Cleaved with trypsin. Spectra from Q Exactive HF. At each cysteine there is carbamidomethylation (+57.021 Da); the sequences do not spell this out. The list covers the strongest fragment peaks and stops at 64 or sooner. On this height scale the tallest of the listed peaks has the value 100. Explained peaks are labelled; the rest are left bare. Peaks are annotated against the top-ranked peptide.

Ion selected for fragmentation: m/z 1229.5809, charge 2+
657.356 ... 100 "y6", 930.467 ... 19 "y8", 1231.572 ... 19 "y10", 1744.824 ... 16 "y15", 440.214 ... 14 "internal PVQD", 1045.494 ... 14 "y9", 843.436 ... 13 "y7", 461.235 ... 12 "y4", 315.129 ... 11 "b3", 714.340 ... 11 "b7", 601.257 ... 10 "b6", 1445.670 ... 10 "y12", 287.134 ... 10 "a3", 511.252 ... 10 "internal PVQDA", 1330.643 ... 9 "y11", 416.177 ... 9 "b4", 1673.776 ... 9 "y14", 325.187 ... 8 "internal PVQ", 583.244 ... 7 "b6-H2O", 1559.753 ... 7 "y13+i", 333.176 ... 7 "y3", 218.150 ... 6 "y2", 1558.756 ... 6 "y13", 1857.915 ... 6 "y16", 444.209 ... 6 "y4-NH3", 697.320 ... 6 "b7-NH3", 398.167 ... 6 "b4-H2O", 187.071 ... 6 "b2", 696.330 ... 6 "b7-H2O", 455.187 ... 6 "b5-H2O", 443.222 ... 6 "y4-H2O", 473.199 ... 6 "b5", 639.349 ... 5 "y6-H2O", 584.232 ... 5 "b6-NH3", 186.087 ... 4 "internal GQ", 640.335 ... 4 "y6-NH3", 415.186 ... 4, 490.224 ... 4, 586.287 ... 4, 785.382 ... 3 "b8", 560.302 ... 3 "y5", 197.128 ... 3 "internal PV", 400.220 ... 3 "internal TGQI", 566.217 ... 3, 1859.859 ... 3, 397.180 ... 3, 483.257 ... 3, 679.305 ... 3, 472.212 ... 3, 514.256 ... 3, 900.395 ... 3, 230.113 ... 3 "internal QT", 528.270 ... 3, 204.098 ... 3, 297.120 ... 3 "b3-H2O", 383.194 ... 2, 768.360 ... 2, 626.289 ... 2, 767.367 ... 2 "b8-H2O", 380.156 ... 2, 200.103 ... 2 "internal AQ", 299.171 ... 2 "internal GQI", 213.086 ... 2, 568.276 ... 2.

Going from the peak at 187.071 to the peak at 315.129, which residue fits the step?
It works out to 128.058, which fits glutamine (Q) (residue mass 128.059).

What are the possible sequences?
DAQTGQIADLDVWDSWPVQDAK [firm, 99%]

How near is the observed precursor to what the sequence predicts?
The theoretical value, m/z 1229.5797, yields a relative error of +1.0 ppm.

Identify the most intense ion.
The ion observed at m/z 657.356 is y6. It represents the last 6 residues (PVQDAK), charge 1+.

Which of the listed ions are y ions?
y2, y3, y4, y5, y6, y7, y8, y9, y10, y11, y12, y13, y14, y15 and y16.

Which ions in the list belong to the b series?
b2, b3, b4, b5, b6, b7 and b8.